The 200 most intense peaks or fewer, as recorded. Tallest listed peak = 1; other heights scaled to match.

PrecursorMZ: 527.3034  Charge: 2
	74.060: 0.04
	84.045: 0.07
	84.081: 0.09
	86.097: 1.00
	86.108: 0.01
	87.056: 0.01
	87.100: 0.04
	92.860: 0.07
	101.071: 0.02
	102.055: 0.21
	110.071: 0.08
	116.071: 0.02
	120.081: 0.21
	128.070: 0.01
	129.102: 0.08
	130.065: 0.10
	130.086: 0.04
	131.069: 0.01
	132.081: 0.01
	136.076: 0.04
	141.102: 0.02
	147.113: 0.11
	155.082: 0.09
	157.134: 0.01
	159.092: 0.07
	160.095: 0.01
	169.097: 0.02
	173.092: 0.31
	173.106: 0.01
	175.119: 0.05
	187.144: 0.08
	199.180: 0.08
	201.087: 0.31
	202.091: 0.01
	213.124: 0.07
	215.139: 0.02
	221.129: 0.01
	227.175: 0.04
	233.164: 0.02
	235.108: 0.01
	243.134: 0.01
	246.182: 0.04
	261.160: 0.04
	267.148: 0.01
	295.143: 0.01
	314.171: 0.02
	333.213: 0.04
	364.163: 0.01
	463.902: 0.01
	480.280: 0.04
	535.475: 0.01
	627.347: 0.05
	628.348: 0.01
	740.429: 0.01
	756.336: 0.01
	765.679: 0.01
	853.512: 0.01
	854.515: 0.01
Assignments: 86.10 imm(L/I), 173.09 a(2), 201.09 b(2), 102.06 imm(E), 120.08 imm(F), 147.11 y(1), 84.08 imm(K-NH3), 129.10 y(1)-H2O, 199.18 internal II-CO, 84.05 imm(E-H2O), 627.35 y(5), 261.16 internal IF, 333.21 y(3), 130.09 y(1)-NH3, 87.10 imm(L/I) 13C, 480.28 y(4), 246.18 y(2), 227.18 internal II, 233.16 internal IF-CO, 314.17 b(3), 215.14 internal EI-CO, 853.51 y(7), 740.43 y(6), 202.09 b(2) 13C, 854.52 y(7) 13C, 628.35 y(5) 13C, 295.14 internal FF, 243.13 internal EI, 267.15 internal FF-CO, 235.11 internal FS
Proposed peptide: AEIIFFSVK
ID confidence: confident, 99%
Chemical formula: C52H80N10O13; Theoretical neutral mass: 1052.5906 Da; Matched intensity: 77%; Bonds covered: 7 of 8; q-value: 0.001; Source protein: Signal peptidase I (sipF, A0A9W6GWH3); Protein positions: 229-237; Neutral mass: 1052.592 Da; Residues the ladder does not order: A1-E2

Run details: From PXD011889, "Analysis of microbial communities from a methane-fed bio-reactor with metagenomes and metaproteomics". Microbial communities from a methane-fed bioreactor using selenate as the electron acceptor were studied to link community members to methane oxidation and selenate reduction. Metagenomes from biological replicates served as the protein database for metaproteomic detection of expressed proteins. Cleavage enzyme: trypsin. Acquired on Q Exactive Plus with HCD.